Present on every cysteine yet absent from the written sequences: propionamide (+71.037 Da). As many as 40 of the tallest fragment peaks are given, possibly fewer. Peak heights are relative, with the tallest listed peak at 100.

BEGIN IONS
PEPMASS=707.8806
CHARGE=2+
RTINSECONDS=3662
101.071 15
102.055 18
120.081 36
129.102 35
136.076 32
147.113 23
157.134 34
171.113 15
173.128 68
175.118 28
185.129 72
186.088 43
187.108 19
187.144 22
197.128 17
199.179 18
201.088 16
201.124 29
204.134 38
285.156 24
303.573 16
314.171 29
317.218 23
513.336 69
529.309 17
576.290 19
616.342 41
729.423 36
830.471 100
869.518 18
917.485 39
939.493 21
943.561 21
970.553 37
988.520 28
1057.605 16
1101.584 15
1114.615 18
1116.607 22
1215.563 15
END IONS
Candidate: IAEMTDLQPVLGK
Match confidence: near certain
Other candidates: none in contention
Elemental formula: C62H107N15O20S | Theoretical neutral mass: 1413.7538 Da | Precursor mass error: -5.0 ppm | From protein: Pitrilysin metalloproteinase 1 (PITRM1, F1MFA3) | Location: 750-762 | Protein's organism: Bos taurus | Measured neutral mass: 1413.747 Da
Marked peaks: 185.129: b2, 513.336: y5, 204.134: y2, 970.553: y9, 129.102: y1-H2O, 157.134: a2, 314.171: b3, 317.218: y3, 147.113: y1, 187.108: y2-NH3, 869.518: y8, 102.055: imm(E), 1101.584: y10, 101.071: imm(Q)
Further peaks fit a co-eluting peptide: VSIGNITLSPAVSR (2+), giving 175.118: y1, 529.309: y5, 616.342: y6, 729.423: y7, 830.471: y8, 943.561: y9, 1057.605: y10, 1114.615: y11

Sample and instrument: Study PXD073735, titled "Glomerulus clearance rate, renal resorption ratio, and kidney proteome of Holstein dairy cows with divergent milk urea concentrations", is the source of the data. Organism(s): Bos taurus. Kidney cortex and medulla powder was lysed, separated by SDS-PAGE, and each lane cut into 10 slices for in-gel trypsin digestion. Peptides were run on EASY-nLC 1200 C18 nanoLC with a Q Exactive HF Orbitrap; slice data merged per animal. Sample details: strain: German Holstein; material: kidney cortex and medulla; medium: total mixed ration, 15% crude protein. The enzyme used for digestion was trypsin. What were the spectra measured on? Q Exactive HF.